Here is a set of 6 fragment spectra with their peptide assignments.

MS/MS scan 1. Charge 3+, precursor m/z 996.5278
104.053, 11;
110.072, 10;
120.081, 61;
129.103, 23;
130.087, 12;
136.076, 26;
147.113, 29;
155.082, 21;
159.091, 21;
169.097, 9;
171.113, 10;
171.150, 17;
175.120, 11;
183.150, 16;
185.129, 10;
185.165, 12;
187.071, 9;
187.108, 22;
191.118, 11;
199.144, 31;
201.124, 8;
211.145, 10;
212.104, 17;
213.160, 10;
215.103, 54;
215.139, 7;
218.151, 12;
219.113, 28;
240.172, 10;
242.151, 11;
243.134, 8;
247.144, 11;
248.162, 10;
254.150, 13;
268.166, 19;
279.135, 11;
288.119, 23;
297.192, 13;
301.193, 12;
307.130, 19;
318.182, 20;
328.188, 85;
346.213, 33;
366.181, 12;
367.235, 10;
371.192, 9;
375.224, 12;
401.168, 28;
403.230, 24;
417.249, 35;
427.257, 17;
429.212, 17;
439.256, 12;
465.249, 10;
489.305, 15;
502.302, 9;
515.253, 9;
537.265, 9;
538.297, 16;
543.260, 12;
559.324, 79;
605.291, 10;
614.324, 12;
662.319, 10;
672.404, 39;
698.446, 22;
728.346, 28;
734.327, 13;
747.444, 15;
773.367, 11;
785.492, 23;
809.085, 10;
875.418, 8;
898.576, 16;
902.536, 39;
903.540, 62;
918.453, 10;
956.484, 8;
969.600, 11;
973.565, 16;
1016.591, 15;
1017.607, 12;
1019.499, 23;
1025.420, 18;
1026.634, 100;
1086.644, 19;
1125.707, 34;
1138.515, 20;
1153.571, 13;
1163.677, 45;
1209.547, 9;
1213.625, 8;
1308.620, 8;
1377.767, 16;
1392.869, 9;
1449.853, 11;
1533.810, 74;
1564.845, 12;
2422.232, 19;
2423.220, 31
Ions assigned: 147.113 is y1, 218.151 is y2, 403.230 is y4, 502.302 is y5, 559.324 is y6, 672.404 is y7, 785.492 is y8, 898.576 is y9, 969.600 is y10, 1026.634 is y11, 1125.707 is y12, 1392.869 is y15, 1017.607 is y22++, 1025.420 is b10, 1138.515 is b11, 1209.547 is b12, 1308.620 is b13, 129.103 is y1-H2O, 130.087 is y1-NH3, 201.124 is y2-NH3, 328.188 is y7-NH3++, 973.565 is y21-NH3++, 212.104 is int(GPG), 242.151 is int(GAL), 268.166 is int(PGL), 288.119 is int(TEG), 367.235 is int(PGLV), 371.192 is int(DAIA), 104.053 is M immonium, 136.076 is Y immonium
Proposed sequence: AGMTYSDIDAIAVTEGPGLVGALLIGVNAAK, 0.98
Error: -2.3 ppm
Taxon: Bacillus subtilis
Precursor neutral mass: 2986.562 Da
Residues the ladder does not order: A1-D9, T14-G16, P17-L19, N28-A29

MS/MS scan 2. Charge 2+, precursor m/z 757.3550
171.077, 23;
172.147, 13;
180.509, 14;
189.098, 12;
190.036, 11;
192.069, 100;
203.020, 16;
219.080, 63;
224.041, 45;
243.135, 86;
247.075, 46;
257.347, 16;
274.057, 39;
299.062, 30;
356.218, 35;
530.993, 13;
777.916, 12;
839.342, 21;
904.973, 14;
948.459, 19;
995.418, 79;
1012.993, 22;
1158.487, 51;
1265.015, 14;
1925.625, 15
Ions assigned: 839.342 is y6, 995.418 is y8, 1158.487 is y9, 243.135 is b2, 356.218 is b3
Proposed sequence: LEIYGVC[+71.0371]QEC[+71.0371]SK, 0.90
Taxon: Bacillus subtilis
Precursor neutral mass: 1512.695 Da

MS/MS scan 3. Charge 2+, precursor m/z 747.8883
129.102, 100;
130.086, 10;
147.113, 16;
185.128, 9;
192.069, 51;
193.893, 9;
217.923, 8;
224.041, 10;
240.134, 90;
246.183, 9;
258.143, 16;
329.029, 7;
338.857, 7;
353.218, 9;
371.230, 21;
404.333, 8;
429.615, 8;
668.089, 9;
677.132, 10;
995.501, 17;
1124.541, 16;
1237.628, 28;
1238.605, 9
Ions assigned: 147.113 is y1, 246.183 is y2, 995.501 is y8, 1124.541 is y9, 1237.628 is y10, 258.143 is b2, 371.230 is b3, 129.102 is y1-H2O, 130.086 is y1-NH3, 240.134 is b2-H2O, 353.218 is b3-H2O
Proposed sequence: EKIEEEYQSLVK, 0.90
Error: +0.5 ppm
Taxon: Bacillus subtilis
Precursor neutral mass: 1493.762 Da
Residues the ladder does not order: E1-K2, E5-L10

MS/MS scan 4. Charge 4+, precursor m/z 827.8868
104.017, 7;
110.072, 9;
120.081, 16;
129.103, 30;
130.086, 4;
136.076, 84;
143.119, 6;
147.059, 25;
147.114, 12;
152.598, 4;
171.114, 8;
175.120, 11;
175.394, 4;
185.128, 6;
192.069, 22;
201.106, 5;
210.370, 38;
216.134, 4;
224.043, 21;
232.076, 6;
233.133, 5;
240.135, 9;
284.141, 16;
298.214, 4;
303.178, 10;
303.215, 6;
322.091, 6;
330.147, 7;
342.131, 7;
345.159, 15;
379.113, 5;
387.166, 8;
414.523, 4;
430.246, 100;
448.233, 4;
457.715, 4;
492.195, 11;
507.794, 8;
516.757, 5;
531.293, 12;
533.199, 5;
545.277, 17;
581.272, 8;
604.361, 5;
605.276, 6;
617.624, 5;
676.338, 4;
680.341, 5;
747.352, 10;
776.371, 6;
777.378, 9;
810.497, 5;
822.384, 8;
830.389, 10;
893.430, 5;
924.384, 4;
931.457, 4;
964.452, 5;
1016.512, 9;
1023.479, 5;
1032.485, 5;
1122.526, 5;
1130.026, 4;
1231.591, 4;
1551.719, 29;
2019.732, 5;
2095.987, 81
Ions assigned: 147.114 is y1, 303.215 is y2, 822.384 is y6, 893.430 is y7, 964.452 is y8, 1551.719 is y13, 776.371 is y13++, 2095.987 is y18, 1130.026 is y19++, 171.114 is b2, 345.159 is b3, 492.195 is b4, 605.276 is b5, 747.352 is b7, 129.103 is y1-H2O, 130.086 is y1-NH3, 830.389 is b8-H2O, 1032.485 is b10-H2O, 143.119 is a2, 342.131 is int(PED), 379.113 is int(GC[+71.0371]M[+15.9949]), 545.277 is int(PMTSK), 120.081 is F immonium, 136.076 is Y immonium
Proposed sequence: IGC[+71.0371]M[+15.9949]IAATTTYPMTSKPEDVFAAM[+15.9949]ENERK, 0.90
Taxon: Bacillus subtilis
Precursor neutral mass: 3307.518 Da

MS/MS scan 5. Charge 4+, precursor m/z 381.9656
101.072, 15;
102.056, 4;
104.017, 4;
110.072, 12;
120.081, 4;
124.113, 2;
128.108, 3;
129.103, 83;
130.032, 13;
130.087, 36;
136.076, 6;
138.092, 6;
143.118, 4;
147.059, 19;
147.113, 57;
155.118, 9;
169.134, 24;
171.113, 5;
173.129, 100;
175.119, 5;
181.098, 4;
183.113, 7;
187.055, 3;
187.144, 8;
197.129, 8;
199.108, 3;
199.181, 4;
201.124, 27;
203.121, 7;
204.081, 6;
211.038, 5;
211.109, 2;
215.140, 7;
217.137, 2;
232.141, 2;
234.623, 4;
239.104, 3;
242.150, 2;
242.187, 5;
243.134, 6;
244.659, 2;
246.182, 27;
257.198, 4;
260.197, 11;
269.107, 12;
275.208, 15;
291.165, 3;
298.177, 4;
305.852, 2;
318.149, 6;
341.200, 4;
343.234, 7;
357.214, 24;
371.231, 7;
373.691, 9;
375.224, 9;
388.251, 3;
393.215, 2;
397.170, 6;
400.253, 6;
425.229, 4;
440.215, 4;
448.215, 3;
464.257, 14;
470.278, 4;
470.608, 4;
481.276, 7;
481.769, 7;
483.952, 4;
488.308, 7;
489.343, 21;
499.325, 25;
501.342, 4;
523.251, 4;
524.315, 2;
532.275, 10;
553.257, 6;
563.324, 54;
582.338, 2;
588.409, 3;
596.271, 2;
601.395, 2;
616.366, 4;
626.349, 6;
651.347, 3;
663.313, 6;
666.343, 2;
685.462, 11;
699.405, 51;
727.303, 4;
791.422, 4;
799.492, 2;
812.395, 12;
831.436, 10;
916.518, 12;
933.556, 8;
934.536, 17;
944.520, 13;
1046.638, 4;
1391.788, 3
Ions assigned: 147.113 is y1, 275.208 is y2, 489.343 is y4, 588.409 is y5, 685.462 is y6, 343.234 is y6++, 666.343 is b6, 129.103 is y1-H2O, 130.087 is y1-NH3, 257.198 is y2-H2O, 563.324 is y10-H2O++, 217.137 is a2, 298.177 is int(PVT), 101.072 is Q immonium, 110.072 is H immonium
Proposed sequence: LMHQVGC[+71.0371]PVTIKK, 0.90
Taxon: Bacillus subtilis
Precursor neutral mass: 1523.833 Da

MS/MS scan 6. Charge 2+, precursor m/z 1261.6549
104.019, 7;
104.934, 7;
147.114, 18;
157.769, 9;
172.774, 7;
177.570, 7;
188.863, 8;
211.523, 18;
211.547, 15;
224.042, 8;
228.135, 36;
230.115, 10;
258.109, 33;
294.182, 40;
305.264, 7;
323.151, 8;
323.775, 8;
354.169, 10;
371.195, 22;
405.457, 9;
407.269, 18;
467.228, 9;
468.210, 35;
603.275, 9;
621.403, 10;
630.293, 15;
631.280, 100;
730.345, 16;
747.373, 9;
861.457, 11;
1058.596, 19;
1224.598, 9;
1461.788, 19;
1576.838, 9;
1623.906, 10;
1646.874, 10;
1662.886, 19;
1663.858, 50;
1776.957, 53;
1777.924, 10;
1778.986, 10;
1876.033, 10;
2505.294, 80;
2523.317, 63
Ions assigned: 147.114 is y1, 294.182 is y2, 407.269 is y3, 621.403 is y5, 1461.788 is y14, 1662.886 is y16, 258.109 is b2, 371.195 is b3, 747.373 is b6, 354.169 is b3-NH3, 467.228 is b4-H2O, 468.210 is b4-NH3, 630.293 is b5-H2O, 631.280 is b5-NH3, 730.345 is b6-NH3, 230.115 is a2, 228.135 is int(LN), 323.151 is int(HNA)
Proposed sequence: QELNYVLSNSLGFGGHNATLIFK, 0.90
Error: -0.5 ppm
Taxon: Bacillus subtilis
Precursor neutral mass: 2521.295 Da
Residues the ladder does not order: Q1-E2, N4-V6, S8-N9, S10-A18, T19-L20

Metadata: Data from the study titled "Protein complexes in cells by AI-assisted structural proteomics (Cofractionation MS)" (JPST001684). Source organism: Bacillus subtilis subsp. subtilis str. 168. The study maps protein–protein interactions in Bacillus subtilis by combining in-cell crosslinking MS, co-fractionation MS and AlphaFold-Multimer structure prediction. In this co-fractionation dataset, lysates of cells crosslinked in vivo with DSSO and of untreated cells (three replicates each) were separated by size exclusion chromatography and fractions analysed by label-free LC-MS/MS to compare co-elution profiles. enzyme=trypsin. Tandem mass spectra were obtained on Q Exactive.